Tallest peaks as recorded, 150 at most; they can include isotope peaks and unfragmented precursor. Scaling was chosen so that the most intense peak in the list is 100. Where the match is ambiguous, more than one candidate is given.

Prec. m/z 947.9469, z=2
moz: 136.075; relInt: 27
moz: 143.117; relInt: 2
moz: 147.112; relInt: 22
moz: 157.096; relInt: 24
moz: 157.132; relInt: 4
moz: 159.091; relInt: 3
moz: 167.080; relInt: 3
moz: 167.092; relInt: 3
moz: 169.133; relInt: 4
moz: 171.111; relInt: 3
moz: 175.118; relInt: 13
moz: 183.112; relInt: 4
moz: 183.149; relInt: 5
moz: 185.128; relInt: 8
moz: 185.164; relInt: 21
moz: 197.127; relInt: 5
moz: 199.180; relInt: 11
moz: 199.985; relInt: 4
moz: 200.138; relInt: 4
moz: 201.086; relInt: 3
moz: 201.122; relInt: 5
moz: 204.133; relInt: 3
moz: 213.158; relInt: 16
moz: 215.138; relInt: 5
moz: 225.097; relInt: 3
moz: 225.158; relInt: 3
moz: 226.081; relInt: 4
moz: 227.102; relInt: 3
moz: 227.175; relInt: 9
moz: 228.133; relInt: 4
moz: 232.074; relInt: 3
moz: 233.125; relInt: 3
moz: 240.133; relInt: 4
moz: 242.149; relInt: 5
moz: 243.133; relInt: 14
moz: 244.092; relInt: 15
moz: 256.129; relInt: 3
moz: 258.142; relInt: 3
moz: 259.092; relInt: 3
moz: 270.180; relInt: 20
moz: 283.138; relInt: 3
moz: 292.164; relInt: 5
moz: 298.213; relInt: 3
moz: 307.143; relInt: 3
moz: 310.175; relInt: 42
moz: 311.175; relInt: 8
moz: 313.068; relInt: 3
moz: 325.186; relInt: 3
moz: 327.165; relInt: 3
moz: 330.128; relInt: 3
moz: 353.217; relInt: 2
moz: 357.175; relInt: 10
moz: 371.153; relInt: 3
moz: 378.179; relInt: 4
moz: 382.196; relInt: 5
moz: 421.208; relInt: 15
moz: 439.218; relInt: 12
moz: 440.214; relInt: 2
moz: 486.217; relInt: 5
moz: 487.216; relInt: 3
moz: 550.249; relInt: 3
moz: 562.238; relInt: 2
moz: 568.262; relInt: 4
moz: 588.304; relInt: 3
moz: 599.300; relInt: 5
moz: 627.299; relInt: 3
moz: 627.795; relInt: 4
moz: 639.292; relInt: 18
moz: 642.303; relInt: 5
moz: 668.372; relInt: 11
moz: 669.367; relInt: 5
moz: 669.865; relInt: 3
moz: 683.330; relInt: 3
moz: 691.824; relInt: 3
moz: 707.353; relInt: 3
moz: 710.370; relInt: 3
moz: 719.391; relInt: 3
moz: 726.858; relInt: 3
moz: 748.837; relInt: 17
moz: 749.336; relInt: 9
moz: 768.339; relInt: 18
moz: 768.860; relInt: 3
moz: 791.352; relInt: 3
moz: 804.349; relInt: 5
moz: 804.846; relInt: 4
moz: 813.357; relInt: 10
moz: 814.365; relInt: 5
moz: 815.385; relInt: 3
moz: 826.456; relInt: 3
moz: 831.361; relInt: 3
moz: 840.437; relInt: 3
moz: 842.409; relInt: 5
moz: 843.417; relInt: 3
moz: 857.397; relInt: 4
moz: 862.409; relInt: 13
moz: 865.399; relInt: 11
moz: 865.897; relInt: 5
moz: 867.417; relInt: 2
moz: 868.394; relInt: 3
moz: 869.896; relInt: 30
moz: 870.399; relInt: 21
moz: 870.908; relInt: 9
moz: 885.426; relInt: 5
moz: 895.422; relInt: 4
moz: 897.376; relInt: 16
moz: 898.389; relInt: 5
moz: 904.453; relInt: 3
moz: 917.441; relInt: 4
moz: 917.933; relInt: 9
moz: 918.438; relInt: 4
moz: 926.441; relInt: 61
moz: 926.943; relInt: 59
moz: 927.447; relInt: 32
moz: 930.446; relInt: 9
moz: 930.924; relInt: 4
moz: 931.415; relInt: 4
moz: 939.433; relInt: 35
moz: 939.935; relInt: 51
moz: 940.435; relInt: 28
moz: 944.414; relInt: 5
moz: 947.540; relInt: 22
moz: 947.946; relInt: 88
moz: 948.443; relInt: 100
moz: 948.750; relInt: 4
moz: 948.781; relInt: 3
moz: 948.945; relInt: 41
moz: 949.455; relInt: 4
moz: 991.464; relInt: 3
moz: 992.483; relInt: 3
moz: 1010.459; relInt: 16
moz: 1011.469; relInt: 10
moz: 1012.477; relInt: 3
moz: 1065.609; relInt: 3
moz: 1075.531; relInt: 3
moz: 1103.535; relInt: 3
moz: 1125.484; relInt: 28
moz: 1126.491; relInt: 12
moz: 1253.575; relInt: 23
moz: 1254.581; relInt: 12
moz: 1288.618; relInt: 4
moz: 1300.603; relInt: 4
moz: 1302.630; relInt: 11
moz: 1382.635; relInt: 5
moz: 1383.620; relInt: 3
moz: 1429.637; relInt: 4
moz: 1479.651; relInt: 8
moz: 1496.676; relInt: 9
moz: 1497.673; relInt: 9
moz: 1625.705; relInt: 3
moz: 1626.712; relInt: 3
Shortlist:
  (carb)-ILENEKDLEEAEEYK	99%
Modifications: carbamylation on the N-terminus
Theoretical neutral mass: 1893.8844 Da
Precursor error: -2.7 ppm
Source protein: Tubulin-specific chaperone A (TBCA, O75347)
Location: 81-95
Stretches of unproven order: none
Labelled peaks:
- Imm-Y, 136.075
- y1, 147.112
- b1, 157.096
- int. EA, 201.086
- int. LE-CO, 215.138
- int. EN-H2O, 226.081
- int. EK-H2O, 240.133
- int. LE, 243.133
- int. EN, 244.092
- int. EK, 258.142
- int. EE, 259.092
- b2, 270.180
- y2-H2O, 292.164
- y2, 310.175
- y2 M+1, 311.175
- int. EEA, 330.128
- int. LEN, 357.175
- y3-H2O, 421.208
- y3, 439.218
- int. LENE, 486.217
- int. LENE M+1, 487.216
- y4-H2O, 550.249
- y4, 568.262
- y10 2+, 627.299
- y10 2+ M+1, 627.795
- y5, 639.292
- b5, 642.303
- y11 2+, 691.824
- y12 2+, 748.837
- y12 2+ M+1, 749.336
- y6, 768.339
- y13-H2O 2+, 804.349
- y13-H2O 2+ M+1, 804.846
- y13 2+, 813.357
- b7-H2O, 867.417
- b7-NH3, 868.394
- y14 2+, 869.896
- y14 2+ M+1, 870.399
- y14 2+ M+2, 870.908
- b7, 885.426
- y7, 897.376
- p-NH3 2+, 939.433
- p-NH3 2+ M+1, 939.935
- p-NH3 2+ M+2, 940.435
- p 2+, 947.946
- p 2+ M+1, 948.443
- p 2+ M+2, 948.945
- y8, 1010.459
- y8 M+1, 1011.469
- y8 M+2, 1012.477
- y9, 1125.484
- y9 M+1, 1126.491
- y10, 1253.575
- y10 M+1, 1254.581
- y11, 1382.635
- y12-NH3, 1479.651
- y12, 1496.676
- y12 M+1, 1497.673
- y13, 1625.705
- y13 M+1, 1626.712

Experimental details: The sample is from Homo sapiens. Recorded for this sample: material: glioblastoma cell line cells. Fragmentation: HCD.